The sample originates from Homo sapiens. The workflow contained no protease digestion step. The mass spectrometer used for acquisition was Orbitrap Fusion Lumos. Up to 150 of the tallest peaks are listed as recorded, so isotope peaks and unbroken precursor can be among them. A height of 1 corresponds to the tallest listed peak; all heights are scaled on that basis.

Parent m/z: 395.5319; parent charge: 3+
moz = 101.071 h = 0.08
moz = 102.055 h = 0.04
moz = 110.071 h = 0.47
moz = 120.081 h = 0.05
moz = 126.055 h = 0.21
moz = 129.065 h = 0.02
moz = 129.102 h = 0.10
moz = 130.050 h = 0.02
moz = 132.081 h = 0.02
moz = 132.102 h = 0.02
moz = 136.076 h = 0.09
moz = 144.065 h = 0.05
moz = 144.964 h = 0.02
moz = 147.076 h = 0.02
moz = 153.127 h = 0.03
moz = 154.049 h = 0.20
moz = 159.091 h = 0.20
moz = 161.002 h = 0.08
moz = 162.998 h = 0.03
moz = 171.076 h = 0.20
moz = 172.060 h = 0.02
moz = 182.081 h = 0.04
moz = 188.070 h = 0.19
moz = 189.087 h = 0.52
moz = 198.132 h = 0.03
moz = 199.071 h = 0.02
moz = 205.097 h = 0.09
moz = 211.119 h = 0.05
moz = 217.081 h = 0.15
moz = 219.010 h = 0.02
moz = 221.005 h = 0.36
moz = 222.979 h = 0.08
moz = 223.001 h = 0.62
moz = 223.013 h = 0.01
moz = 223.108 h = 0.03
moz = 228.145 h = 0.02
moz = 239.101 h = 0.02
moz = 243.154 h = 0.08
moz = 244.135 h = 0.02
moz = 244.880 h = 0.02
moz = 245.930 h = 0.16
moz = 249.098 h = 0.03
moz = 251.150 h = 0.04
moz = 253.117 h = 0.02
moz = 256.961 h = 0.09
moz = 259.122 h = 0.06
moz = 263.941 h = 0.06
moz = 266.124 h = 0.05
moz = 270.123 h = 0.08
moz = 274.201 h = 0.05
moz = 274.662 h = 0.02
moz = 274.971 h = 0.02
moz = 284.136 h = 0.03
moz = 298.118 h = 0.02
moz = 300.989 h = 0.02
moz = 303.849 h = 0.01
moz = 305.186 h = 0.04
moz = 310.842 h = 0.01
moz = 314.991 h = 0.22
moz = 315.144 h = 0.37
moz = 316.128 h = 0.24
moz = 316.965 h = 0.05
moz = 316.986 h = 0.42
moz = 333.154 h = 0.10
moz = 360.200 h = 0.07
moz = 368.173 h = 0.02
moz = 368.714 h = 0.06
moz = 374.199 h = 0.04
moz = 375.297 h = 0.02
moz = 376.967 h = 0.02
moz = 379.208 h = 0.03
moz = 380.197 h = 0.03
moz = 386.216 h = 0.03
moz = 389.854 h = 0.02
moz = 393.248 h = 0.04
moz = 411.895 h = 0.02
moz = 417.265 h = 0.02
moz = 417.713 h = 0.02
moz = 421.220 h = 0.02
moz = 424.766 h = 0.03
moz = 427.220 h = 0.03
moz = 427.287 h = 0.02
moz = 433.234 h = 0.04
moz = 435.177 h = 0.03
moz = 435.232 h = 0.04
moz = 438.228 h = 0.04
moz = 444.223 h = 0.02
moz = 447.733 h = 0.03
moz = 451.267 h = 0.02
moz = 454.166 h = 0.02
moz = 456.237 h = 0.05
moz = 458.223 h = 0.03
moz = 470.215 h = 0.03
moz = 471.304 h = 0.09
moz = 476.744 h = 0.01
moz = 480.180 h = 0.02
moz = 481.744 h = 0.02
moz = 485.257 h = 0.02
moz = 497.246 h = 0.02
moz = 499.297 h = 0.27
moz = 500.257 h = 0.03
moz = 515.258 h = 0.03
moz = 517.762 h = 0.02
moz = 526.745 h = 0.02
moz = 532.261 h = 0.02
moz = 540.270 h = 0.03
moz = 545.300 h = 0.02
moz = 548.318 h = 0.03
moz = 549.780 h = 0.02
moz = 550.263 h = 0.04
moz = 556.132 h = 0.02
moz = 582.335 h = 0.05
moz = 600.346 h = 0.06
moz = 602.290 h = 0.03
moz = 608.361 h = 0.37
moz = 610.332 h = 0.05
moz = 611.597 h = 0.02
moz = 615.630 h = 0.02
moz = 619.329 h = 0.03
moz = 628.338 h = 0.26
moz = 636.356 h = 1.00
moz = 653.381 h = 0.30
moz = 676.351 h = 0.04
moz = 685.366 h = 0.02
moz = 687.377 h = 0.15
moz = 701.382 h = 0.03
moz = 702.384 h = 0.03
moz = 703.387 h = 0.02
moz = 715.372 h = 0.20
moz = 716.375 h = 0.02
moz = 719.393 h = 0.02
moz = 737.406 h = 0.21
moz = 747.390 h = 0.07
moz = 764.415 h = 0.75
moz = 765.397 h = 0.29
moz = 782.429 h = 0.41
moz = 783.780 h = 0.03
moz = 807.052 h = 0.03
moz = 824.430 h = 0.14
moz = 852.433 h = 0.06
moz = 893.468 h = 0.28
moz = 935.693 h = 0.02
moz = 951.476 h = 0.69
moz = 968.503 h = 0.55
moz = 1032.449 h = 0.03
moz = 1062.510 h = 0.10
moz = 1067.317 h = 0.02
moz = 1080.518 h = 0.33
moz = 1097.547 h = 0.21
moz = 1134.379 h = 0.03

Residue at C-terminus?
Tryptophan (W).

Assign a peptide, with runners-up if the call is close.
SEARASLHQW [confident]

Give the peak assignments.
101.071  Imm-Q
102.055  Imm-E
110.071  Imm-H
159.091  Imm-W
189.087  a2
199.071  b2-H2O
205.097  y1
217.081  b2
315.144  y2-H2O
316.128  y2-NH3
333.154  y2
379.208  internal LHQ
386.216  internal ARAS
389.854  prec-NH3(3+)
417.713  b8-H2O(2+)
444.223  b4
470.215  y3
481.744  b9-H2O(2+)
497.246  b5-H2O
515.258  b5
540.270  y9-H2O(2+)
602.290  b6
687.377  a7
715.372  b7
716.375  b7 iso1
852.433  b8
951.476  y8-NH3
968.503  y8
1080.518  y9-NH3
1097.547  y9

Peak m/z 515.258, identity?
The ion observed at m/z 515.258 is b5. It represents the first 5 residues (SEARA), charge 1+.